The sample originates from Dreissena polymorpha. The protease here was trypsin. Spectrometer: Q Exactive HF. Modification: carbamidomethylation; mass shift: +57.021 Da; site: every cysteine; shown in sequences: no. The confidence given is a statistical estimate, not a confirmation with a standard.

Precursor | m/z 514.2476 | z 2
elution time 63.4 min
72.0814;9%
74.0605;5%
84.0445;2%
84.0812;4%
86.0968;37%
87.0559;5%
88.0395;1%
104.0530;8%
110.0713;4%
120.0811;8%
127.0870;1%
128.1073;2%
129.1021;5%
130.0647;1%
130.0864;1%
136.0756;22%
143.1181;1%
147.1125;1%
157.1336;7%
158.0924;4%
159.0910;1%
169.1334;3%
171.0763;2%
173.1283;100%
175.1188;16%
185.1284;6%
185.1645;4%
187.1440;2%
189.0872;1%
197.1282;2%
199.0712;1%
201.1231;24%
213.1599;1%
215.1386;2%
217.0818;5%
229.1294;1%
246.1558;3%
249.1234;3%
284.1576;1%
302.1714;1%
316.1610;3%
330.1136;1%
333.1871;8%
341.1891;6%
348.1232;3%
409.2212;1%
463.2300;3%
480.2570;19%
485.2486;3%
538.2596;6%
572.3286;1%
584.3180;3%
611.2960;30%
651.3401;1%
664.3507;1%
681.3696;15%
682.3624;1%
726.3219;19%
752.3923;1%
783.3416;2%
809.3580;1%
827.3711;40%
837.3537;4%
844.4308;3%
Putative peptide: SLTDMFSAR [99%]
Elemental formula: C43H70N12O15S; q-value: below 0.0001; Taxon: Dreissena polymorpha; Observed mass: 1026.481 Da
Peak labels:
74.0605 Imm-T
86.0968 Imm-L/I
88.0395 Imm-D
104.0530 Imm-M
120.0811 Imm-F
158.0924 y1-17
173.1283 a2
175.1188 y1
187.1440 internal-LT-28
189.0872 internal-TD-28
197.1282 internal-LT-18
199.0712 internal-TD-18
201.1231 b2
215.1386 internal-LT
217.0818 internal-TD
229.1294 y2-17
246.1558 y2
284.1576 b3-18
302.1714 b3
316.1610 y3-17
330.1136 internal-TDM-18
333.1871 y3
348.1232 internal-TDM
463.2300 y4-17
480.2570 y4
611.2960 y5
726.3219 y6
809.3580 y7-18
827.3711 y7